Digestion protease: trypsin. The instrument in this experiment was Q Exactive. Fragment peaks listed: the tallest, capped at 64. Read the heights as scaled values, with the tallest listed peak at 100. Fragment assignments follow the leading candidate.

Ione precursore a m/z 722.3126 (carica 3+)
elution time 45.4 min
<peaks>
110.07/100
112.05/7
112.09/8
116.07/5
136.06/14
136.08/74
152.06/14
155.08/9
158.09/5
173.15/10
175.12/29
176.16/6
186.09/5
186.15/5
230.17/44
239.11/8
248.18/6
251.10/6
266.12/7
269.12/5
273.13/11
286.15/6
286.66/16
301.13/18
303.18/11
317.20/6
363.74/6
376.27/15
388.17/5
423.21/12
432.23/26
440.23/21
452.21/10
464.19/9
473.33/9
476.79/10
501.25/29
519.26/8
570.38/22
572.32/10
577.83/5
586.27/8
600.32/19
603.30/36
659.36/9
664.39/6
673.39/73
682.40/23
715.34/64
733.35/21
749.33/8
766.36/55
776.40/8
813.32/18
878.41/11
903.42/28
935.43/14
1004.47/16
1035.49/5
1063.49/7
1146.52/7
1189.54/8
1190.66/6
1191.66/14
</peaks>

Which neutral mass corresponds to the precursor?
Neutral mass = 3 × (m/z − 1.00728) = 2163.916 Da.

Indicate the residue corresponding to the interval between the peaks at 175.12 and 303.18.
Peak-to-peak difference 128.06; matches glutamine (Q), residue mass 128.06.

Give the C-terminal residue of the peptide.
R = arginine.

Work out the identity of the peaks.
175.12 y1 +R
303.18 y2 +Q
440.23 y3 +H
603.30 y4 +Y
766.36 y5 +Y
903.42 y6 +H
452.21 y6 2+
1004.47 y7 +T
1189.54 y9 +GQ
317.20 b1 +[+229.1629]-S
432.23 b2 +D
813.32 b5 +S[+79.9663]VD
158.09 y1-NH3
286.15 y2-NH3
423.21 y3-NH3
586.27 y4-NH3
749.33 y5-NH3
501.25 b3-H3PO4
600.32 b4-H3PO4
715.34 b5-H3PO4
878.41 b6-H3PO4
935.43 b7-H3PO4
1063.49 b8-H3PO4
186.09 int GQ
239.11 int TH
266.12 int HQ
273.13 int HY-CO
301.13 int HY
464.19 int HYY
110.07 immonium H
112.09 immonium R-NH3
136.08 immonium Y
230.17 cleaved tag

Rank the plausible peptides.
* [+229.1629]-SDS[+79.9663]VDYGQTHYYHQR | 0.99

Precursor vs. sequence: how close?
Since the calculated m/z is 722.3144, the error works out to -2.5 ppm.